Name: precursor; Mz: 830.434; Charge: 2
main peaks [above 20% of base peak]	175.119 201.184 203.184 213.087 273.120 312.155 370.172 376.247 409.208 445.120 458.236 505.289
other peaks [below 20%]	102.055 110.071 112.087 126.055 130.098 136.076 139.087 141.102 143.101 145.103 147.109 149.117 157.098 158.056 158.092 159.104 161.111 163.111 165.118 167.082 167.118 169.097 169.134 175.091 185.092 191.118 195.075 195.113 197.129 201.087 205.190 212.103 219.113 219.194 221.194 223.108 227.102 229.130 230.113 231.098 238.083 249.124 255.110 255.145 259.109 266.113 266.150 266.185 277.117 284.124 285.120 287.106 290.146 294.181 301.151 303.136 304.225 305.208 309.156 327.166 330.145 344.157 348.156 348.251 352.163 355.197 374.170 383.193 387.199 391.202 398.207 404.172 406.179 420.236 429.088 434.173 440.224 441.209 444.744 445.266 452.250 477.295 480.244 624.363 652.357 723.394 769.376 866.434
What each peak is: y1 = 175.119, y2 = 290.146, y3 = 387.199, y4 = 458.236, y7 = 769.376, y8 = 866.434, b1 = 376.247, b2 = 505.289, b3 = 652.357, b4 = 723.394, y1-NH3 = 158.092, y2-NH3 = 273.120, y3-NH3 = 370.172, y4-H2O = 440.224, y4-NH3 = 441.209, a1 = 348.251, a2 = 477.295, a3 = 624.363, APP internal = 266.150, DAP internal = 284.124, PPV internal = 294.181, PVD internal = 312.155, EFA-H2O internal = 330.145, EFA internal = 348.156, PVDA internal = 383.193, PPVD internal = 409.208, PPVDA internal = 480.244, imm(E) = 102.055, imm(R-NH3) = 112.087, whole tag = 305.208
Assignment: [iTRAQ8plex]-AEFAAPPVDAPDR - almost certain, 99%
PTMs: an iTRAQ 8-plex tag on the N-terminus; Calculated mass: 1658.8571 Da; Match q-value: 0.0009; Precursor neutral mass: 1658.853 Da; Order not shown by the fragments: P7-D9

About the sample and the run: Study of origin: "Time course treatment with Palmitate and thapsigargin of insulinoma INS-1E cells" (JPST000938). In terms of species, the sample is from Rattus rattus. Recorded for this sample: material: INS-1E insulinoma cells; strain: INS-1E. Enzymatic digestion was performed using trypsin. Recorded with HCD fragmentation (instrument: LTQ Orbitrap Velos).